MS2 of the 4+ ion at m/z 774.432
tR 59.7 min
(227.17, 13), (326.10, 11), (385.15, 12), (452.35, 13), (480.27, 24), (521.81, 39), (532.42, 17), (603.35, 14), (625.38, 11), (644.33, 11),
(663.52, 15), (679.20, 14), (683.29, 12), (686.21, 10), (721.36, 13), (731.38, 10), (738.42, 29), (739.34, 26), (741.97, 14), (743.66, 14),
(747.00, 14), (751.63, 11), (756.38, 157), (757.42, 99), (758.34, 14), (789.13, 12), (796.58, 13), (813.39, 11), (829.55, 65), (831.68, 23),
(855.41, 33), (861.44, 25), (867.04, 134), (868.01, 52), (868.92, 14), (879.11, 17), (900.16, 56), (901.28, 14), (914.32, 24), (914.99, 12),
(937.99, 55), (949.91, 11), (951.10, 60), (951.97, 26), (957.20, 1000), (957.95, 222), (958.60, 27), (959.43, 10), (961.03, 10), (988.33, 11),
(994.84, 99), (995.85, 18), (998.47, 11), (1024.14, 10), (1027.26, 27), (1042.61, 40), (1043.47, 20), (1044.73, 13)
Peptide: LLGNVLVIILASHFGKEFTPDVQAAWQK
Posterior probability: 99%
Share of listed intensity explained: 54%
Bond coverage: 7 of 27
Source protein: Globin B1 (LOC100068926, F6RF57)
Organism: Equus caballus
Measured neutral mass: 3093.699 Da
Order not shown by the fragments: L6-T19, P20-Q23, A24-K28
Labelled peaks:
480.27: b5-NH3+
521.81: y9++
831.68: b23+++
867.04: y23+++
900.16: y24+++
937.99: y25+++
957.20: y26+++
994.84: y27+++
1027.26: b19++
1042.61: y9+
1043.47: y9+ isotope

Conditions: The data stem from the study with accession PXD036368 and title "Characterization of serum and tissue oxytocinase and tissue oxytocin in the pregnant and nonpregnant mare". Taxonomy: Equus caballus. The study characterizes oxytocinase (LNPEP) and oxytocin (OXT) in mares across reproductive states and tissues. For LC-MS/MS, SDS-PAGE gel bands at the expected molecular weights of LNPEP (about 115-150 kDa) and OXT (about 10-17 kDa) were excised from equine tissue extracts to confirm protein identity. Protease used: trypsin. The mass spectrometer was Orbitrap Fusion. The fragment scans are low resolution (about ±0.5 m/z).